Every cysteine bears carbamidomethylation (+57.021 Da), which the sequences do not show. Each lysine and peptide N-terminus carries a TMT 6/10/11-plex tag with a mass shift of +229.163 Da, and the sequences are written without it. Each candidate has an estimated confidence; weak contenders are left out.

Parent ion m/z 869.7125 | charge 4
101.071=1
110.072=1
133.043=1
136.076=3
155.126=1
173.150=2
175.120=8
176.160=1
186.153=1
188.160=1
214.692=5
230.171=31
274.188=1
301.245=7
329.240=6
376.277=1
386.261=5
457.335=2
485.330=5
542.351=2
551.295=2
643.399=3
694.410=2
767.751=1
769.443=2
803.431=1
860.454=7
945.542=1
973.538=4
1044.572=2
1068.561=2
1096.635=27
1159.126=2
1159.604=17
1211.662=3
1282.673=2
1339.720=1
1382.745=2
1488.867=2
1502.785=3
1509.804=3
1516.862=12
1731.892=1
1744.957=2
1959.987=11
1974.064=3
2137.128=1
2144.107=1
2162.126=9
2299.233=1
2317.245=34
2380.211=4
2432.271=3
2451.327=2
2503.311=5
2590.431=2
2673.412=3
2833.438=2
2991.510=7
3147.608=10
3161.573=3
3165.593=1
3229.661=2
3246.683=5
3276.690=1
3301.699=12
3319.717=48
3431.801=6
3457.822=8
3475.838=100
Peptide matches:
#1 VGVGTCGIADKPMTQYQDTSKYNVR: 0.99
Mods: only the fixed ones
Calculated monoisotopic mass: 3474.8208 Da
Backbone bonds with an ion: 19 of 24
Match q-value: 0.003
Precursor neutral mass: 3474.821 Da
Labelled peaks:
* 101.071 = imm. Q
* 133.043 = imm. C(cam)
* 136.076 = imm. Y
* 175.120 = y1
* 230.171 = tag ion
* 274.188 = y2
* 301.245 = a1
* 329.240 = b1
* 386.261 = b2
* 457.335 = a3
* 485.330 = b3
* 542.351 = b4
* 551.295 = y4
* 643.399 = b5
* 803.431 = b6
* 860.454 = b7
* 945.542 = a8
* 973.538 = b8
* 1044.572 = b9
* 1096.635 = y7
* 1159.126 = y15^2
* 1159.604 = b10
* 1211.662 = y8
* 1339.720 = y9
* 1488.867 = a11
* 1502.785 = y10
* 1516.862 = b11
* 1731.892 = y12
* 1744.957 = b13
* 1959.987 = y14
* 1974.064 = b15
* 2137.128 = b16
* 2299.233 = y15-18
* 2317.245 = y15
* 2380.211 = b18
* 2432.271 = y16
* 2503.311 = y17
* 2673.412 = y19
* 2833.438 = y20
* 2991.510 = y22
* 3147.608 = y24
* 3301.699 = b24
* 3475.838 = precursor

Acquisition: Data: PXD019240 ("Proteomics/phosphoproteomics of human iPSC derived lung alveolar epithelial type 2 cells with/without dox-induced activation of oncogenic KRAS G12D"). Source species: Homo sapiens. Recorded for this sample: strain: iPSC line with NKX2-1 GFP and SFTPC tdTomato reporters; material: iPSC-derived alveolar epithelial type 2 cells; genotype: doxycycline-inducible KRAS G12D in AAVS1; extract: whole proteome; tmt mix: doxycycline vs vehicle. For digestion, trypsin was used. Instrument = Q Exactive HF-X. Peaks come from MaxQuant's processed lists, in which most multiply charged fragments are given as 1+.